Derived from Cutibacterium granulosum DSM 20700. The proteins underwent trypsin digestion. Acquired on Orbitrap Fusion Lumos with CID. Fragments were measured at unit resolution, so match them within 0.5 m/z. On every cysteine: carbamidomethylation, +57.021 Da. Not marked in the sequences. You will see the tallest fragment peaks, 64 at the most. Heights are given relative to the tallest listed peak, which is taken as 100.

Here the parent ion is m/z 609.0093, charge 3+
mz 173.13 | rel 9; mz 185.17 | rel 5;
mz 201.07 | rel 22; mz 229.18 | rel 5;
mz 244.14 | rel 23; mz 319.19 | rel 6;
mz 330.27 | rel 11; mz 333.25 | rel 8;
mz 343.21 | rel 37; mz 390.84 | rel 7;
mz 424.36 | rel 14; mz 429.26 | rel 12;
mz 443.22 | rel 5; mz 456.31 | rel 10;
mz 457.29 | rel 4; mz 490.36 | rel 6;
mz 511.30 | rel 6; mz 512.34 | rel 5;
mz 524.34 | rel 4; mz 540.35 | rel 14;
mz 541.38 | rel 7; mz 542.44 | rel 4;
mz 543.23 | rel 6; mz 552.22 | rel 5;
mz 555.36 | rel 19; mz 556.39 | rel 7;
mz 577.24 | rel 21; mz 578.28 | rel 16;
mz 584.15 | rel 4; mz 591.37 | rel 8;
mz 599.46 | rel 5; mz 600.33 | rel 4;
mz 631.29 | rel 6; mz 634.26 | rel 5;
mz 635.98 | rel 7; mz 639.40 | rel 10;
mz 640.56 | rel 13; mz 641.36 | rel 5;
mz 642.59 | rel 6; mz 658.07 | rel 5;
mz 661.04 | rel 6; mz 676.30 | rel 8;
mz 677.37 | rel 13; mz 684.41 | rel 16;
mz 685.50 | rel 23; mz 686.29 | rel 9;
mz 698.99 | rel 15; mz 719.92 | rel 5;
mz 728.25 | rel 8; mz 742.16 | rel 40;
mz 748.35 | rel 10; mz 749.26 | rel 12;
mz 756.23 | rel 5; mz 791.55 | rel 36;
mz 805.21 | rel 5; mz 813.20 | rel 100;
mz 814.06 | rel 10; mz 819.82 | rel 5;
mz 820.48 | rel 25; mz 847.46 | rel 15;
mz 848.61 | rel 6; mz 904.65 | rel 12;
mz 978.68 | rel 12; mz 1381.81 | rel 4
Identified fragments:
244.14	y2 +PK
343.21	y3 +V
456.31	y4 +L
555.36	y5 +V
684.41	y6 +E
847.46	y7 +Y
424.36	y7^2
642.59	y11^2
698.99	y12^2 +L
748.35	y13^2 +V
813.20	y14^2 +E
201.07	b2 +SI
330.27	b3 +E
429.26	b4 +V
635.98	b11^2
685.50	b12^2 +V
742.16	b13^2 +L
791.55	b14^2 +V
524.34	b5-H2O
676.30	b12-H2O^2
173.13	a2
457.29	y4 iso1
556.39	y5 iso1
848.61	y7 iso1
Ranking:
1) SIEVLEHLGYEVLVPK, 99%
Elemental formula: C85H137N19O25
Mass error: +1.5 ppm
Backbone bonds with an ion: 10 of 15